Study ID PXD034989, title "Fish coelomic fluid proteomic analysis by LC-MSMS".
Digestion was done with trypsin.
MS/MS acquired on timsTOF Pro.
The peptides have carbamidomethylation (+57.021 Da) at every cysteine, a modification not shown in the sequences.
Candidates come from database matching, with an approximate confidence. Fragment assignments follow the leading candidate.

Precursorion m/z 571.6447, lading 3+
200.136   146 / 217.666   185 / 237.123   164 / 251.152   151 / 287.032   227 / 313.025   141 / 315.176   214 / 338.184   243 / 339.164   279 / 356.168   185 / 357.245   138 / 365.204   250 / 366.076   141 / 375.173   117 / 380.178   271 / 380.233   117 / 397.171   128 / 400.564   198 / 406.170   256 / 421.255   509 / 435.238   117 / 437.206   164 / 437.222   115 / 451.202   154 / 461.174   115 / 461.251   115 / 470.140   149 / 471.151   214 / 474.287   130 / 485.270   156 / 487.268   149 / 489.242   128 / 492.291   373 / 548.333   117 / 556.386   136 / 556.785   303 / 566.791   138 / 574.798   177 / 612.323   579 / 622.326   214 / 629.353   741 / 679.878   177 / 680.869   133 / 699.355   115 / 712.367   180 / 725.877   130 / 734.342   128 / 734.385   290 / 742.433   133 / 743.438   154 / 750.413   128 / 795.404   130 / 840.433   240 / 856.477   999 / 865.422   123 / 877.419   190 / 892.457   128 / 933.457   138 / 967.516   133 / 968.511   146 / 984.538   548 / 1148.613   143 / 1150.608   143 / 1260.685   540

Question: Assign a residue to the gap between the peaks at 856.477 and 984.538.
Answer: They sit 128.061 apart, and that matches glutamine (Q) (residue mass 128.059).

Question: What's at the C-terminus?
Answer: Arginine, written R.

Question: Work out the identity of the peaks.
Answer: a2 (200.14), int. LH (251.15), y5^2 (315.18), b3-H2O (338.18), b3-NH3 (339.16), int. HAF (356.17), int. YQN (406.17), y3 (421.26), b4-H2O (435.24), y4 (492.29), y5-NH3 (612.32), y10-NH3^2 (622.33), y5 (629.35), b6-NH3 (712.37), y6 (742.43), b7-NH3 (840.43), y7 (856.48), y8-NH3 (967.52), y8-NH3+i (968.51), y8 (984.54), y10 (1260.69)

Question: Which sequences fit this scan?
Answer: {"QVQPLYQNLHAFVR": "99%"}

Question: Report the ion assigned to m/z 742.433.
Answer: m/z 742.433 is assigned as y6, that is, the last 6 residues (LHAFVR), charge 1+.